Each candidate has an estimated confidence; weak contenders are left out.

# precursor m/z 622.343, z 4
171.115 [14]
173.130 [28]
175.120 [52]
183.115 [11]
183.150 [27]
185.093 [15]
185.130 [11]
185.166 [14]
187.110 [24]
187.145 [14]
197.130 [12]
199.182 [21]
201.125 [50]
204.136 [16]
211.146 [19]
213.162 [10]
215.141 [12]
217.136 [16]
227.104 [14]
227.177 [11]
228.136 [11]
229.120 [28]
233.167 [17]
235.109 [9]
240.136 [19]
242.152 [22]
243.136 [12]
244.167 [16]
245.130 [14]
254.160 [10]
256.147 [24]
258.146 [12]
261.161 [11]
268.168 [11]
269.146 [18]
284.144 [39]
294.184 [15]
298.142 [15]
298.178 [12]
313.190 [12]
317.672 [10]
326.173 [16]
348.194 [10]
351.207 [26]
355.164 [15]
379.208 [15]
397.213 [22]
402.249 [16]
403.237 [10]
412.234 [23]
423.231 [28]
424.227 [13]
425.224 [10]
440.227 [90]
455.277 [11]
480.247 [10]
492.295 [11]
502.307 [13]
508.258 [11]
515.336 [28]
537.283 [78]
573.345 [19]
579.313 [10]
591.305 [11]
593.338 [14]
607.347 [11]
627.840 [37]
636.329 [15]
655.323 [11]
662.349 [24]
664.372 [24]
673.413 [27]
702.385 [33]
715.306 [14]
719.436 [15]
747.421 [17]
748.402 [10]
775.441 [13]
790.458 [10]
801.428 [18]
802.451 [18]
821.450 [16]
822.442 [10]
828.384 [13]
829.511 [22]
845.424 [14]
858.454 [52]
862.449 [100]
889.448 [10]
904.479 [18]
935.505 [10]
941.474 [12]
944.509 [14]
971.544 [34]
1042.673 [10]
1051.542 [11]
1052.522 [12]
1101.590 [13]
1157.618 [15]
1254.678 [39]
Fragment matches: [(187.110, "y2-NH3"), (204.136, "y2"), (240.136, "internal-LGS-H2O"), (254.160, "b2"), (258.146, "internal-LGS"), (269.146, "b5++"), (298.178, "internal-SIP"), (317.672, "b6++"), (326.173, "internal-PLD"), (351.207, "y3"), (412.234, "a4"), (423.231, "internal-PPLD"), (440.227, "b4"), (480.247, "y4"), (537.283, "b5"), (579.313, "y10++"), (591.305, "internal-PWLGH"), (593.338, "y5"), (627.840, "y11++"), (662.349, "internal-PWLGHA"), (664.372, "y6"), (747.421, "b7"), (801.428, "y7"), (845.424, "b8-NH3"), (858.454, "y8"), (862.449, "b8"), (971.544, "y9"), (1101.590, "b11-H2O"), (1157.618, "y10"), (1254.678, "y11")]
Suggested sequence: RPGEPPLDLGSIPWLGHALEFGK
Estimated confidence: 0.99
Modifications: none
Molecular formula: C116H176N30O31
Explained intensity: 41%
Bond coverage: 16 of 22
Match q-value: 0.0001
Observed mass: 2485.343 Da

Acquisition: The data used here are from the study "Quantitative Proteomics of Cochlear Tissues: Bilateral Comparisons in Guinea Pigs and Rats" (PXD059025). Species in the dataset: Rattus norvegicus and Cavia porcellus. Sample conditions: run type: fraction series; material: cochlea (whole tissue); health: healthy; extract: SDS-PAGE in-gel trypsin digest; fraction: gel slice 4. Digest: trypsin. Recorded with HCD fragmentation (instrument: Q Exactive).